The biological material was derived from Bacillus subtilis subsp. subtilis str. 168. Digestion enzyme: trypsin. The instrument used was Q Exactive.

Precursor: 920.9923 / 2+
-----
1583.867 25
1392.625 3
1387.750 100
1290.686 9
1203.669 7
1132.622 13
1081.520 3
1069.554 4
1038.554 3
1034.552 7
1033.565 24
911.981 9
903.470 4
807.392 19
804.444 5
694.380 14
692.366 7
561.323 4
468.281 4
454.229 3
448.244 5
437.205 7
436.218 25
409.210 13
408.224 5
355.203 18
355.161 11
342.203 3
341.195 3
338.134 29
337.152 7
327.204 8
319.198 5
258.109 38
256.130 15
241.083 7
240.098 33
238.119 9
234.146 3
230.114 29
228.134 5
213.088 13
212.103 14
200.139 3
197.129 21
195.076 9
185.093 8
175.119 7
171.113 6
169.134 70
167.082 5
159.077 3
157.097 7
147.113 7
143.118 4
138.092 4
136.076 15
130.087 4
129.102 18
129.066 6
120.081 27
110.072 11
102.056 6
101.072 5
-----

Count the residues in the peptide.
It has 17 residues.

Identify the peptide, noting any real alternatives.
QEPVPSAVILDMLETAK 99%

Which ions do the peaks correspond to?
y13 at 1387.75, internal PV-CO at 169.13, b2 at 258.11, b2-H2O at 240.10, a2 at 230.11, b3-NH3 at 338.13, y15 at 1583.87, b4-H2O at 436.22, y9 at 1033.57, internal PV at 197.13, y7 at 807.39, y1-H2O at 129.10, internal PSA at 256.13, y13 2+ at 694.38, y10 at 1132.62, b3 at 355.16, precursor-H2O 2+ at 911.98, y12 at 1290.69, internal PSA-H2O at 238.12, internal PS at 185.09, y11 at 1203.67, internal PS-CO at 157.10, y1 at 147.11, b3-H2O at 337.15, b2-NH3 at 241.08, y6 at 692.37, b4-NH3 at 437.21, internal AV at 171.11, imm. E at 102.06, y4 at 448.24, a1 at 101.07, internal PS-H2O at 167.08, y3 at 319.20, y5 at 561.32, internal PSAVI at 468.28, internal AV-CO at 143.12, y1-NH3 at 130.09, internal ILD at 342.20, b4 at 454.23, internal SA at 159.08, y2-H2O at 200.14

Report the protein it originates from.
Putative NAD(P)H nitroreductase YfhC (yfhC, O31571), residues 28 to 44.

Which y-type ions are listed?
y1, y3, y4, y5, y6, y7, y9, y10, y11, y12, y13 and y15.

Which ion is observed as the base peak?
That's y13 at m/z 1387.750, in other words the last 13 residues (PSAVILDMLETAK), charge 1+.

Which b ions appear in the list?
b2, b3 and b4.